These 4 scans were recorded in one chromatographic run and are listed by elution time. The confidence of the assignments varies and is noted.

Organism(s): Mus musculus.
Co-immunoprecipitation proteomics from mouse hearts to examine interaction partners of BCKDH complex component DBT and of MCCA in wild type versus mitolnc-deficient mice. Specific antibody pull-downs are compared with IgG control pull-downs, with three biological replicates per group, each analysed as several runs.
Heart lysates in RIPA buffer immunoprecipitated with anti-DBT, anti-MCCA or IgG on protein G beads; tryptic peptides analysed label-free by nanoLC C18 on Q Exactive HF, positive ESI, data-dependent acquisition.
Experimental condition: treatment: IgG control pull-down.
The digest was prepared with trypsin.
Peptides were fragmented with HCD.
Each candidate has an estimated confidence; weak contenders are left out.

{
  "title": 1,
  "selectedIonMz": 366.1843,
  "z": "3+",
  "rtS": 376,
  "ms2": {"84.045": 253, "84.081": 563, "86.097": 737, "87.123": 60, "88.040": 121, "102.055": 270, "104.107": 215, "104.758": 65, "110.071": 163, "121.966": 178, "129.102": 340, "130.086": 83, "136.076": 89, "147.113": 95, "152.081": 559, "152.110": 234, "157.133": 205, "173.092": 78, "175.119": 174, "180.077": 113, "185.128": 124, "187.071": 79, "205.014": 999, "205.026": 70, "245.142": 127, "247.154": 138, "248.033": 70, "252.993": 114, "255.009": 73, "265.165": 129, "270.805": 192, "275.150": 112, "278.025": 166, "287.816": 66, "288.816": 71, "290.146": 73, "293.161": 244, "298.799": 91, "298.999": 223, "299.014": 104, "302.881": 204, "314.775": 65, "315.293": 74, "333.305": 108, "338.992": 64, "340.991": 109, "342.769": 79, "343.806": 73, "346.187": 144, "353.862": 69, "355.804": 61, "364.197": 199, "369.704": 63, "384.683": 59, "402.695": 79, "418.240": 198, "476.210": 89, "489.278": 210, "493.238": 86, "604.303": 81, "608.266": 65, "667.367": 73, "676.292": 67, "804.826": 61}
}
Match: [Acetyl]-HIAEDADRK (80%)
Observed mass: 1095.531 Da
Matched peaks:
- 84.045: immonium E-H2O
- 84.081: immonium K-NH3
- 86.097: immonium L/I
- 88.040: immonium D
- 102.055: immonium E
- 110.071: immonium H
- 129.102: y1-H2O
- 130.086: y1-NH3
- 147.113: y1
- 152.081: a1
- 152.110: y2^2
- 180.077: b1
- 245.142: y4^2
- 265.165: a2
- 275.150: b2-H2O
- 293.161: b2
- 346.187: b3-H2O
- 364.197: b3
- 402.695: y7^2
- 418.240: y3
- 489.278: y4
- 493.238: b4
- 604.303: y5
- 608.266: b5

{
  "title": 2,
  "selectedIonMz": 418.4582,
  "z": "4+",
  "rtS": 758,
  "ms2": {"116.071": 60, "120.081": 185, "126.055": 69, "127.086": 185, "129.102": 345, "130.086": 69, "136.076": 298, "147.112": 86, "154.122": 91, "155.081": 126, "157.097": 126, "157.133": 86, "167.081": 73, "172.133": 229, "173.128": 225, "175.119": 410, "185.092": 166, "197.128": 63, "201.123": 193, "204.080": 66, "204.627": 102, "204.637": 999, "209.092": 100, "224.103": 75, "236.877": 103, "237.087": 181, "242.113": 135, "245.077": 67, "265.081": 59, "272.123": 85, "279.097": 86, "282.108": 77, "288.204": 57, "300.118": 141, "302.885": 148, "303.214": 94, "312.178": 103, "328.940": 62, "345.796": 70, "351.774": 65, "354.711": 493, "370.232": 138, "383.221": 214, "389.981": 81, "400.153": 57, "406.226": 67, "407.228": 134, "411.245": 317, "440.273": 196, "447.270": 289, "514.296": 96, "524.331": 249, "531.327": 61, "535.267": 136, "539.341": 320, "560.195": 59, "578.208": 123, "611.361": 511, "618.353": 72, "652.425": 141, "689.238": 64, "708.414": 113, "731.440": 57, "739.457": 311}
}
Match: [Acetyl]-QEYDEAGPSIVHRK (90%)
Modifications: acetylation on the N-terminus; Calculated mass: 1669.8060 Da; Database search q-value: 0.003; Observed mass: 1669.804 Da
Matched peaks:
- 129.102: y1-H2O
- 130.086: y1-NH3
- 136.076: immonium Y
- 147.112: y1
- 224.103: internal-GPS-H2O
- 242.113: internal-GPS
- 272.123: a2
- 282.108: b2-H2O
- 300.118: b2
- 303.214: y2
- 370.232: y6^2
- 440.273: y3
- 447.270: y8^2
- 539.341: y4
- 560.195: b4-H2O
- 578.208: b4
- 652.425: y5
- 689.238: b5-H2O
- 739.457: y6

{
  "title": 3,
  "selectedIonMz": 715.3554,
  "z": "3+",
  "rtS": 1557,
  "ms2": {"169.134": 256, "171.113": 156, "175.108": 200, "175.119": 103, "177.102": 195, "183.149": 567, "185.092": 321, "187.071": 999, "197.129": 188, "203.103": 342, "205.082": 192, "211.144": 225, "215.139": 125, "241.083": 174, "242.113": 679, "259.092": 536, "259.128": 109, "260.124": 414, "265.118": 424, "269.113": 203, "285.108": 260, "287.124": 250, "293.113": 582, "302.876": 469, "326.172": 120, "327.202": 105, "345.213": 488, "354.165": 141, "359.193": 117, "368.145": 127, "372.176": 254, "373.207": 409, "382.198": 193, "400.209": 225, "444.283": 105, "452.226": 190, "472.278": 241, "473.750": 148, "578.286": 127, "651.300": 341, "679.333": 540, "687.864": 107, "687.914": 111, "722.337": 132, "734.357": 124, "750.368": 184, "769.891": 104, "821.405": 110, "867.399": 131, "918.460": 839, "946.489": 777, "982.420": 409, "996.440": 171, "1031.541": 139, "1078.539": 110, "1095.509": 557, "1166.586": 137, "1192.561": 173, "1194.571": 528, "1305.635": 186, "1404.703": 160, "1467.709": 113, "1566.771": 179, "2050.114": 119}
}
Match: TTGIVLDSGDGVTHNVPIYEG (90%)
Modifications: none; Calculated mass: 2143.0433 Da; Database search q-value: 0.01; Observed mass: 2143.044 Da
Matched peaks:
- 175.108: a2
- 185.092: b2-H2O
- 187.071: y2-H2O
- 203.103: b2
- 205.082: y2
- 242.113: b3-H2O
- 260.124: b3
- 345.213: a4
- 368.145: y3
- 373.207: b4
- 444.283: a5
- 452.226: internal-VTHN
- 472.278: b5
- 578.286: y5
- 679.333: y13^2
- 734.357: b15^2
- 1467.709: b15
- 1566.771: b16

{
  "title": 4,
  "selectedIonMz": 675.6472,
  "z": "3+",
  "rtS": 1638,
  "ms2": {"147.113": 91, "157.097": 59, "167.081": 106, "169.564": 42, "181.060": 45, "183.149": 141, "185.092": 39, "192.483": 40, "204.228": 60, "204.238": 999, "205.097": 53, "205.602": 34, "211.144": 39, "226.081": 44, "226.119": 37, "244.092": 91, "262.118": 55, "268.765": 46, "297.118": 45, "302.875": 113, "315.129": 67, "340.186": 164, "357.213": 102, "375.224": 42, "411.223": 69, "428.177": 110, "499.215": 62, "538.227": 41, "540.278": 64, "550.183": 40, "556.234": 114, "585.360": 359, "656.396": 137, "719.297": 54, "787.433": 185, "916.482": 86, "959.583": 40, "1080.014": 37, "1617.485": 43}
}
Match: [Acetyl]-AANEAGYFNEEMAPIEVK (85%)
Modifications: acetylation on the N-terminus; Calculated mass: 2023.9197 Da; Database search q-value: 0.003; Protein's organism: Mus musculus; Observed mass: 2023.920 Da
Matched peaks:
- 147.113: y1
- 157.097: a2
- 167.081: b2-H2O
- 185.092: b2
- 297.118: internal-ANE-H2O
- 315.129: internal-ANE
- 340.186: internal-PIE
- 357.213: y3-H2O
- 375.224: y3
- 411.223: internal-APIE
- 428.177: b4
- 499.215: b5
- 538.227: b6-H2O
- 556.234: b6
- 585.360: y5
- 656.396: y6
- 719.297: b7
- 787.433: y7
- 916.482: y8